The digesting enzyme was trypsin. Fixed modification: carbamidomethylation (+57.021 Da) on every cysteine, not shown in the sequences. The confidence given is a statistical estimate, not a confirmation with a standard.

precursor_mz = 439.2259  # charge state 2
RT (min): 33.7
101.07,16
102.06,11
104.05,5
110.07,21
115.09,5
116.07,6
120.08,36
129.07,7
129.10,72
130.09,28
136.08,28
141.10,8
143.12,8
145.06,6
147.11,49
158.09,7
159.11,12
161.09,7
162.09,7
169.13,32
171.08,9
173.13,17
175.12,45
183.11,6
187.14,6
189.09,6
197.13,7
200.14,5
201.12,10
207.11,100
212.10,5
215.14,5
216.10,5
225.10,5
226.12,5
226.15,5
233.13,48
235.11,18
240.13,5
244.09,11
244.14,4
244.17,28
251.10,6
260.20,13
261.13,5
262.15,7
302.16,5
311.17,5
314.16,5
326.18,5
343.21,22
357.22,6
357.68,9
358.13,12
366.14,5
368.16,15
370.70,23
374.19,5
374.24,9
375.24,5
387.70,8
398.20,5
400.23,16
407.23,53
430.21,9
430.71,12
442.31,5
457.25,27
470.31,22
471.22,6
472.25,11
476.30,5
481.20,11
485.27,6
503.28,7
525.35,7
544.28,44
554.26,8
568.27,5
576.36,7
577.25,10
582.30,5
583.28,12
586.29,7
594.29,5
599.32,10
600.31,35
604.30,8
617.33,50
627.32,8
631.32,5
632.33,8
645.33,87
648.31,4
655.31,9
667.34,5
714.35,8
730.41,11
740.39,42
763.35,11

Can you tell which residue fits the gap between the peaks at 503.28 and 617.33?
Difference 114.05, in line with asparagine (N) (residue mass 114.04).

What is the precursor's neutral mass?
The m/z less the proton mass (1.00728), all multiplied by 2, is 876.437 Da.

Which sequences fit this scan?
M[Oxidation]INENLK, probability 0.99

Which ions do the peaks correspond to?
102.06: immonium E, 104.05: immonium M, 129.10: y1-H2O, 130.09: y1-NH3, 147.11: y1, 197.13: b2-CH4SO, 233.13: a2, 260.20: y2, 261.13: b2, 311.17: b3-CH4SO, 374.24: y3, 407.23: prec-CH4SO++, 430.71: prec-NH3++, 485.27: y4-H2O, 503.28: y4, 554.26: b5-CH4SO, 617.33: y5, 667.34: b6-CH4SO, 730.41: y6
Likely interfering peptide: SFTSGPGAR (2+), giving 175.12: y1, 235.11: b2, 400.23: y4, 457.25: y5, 544.28: y6, 645.33: y7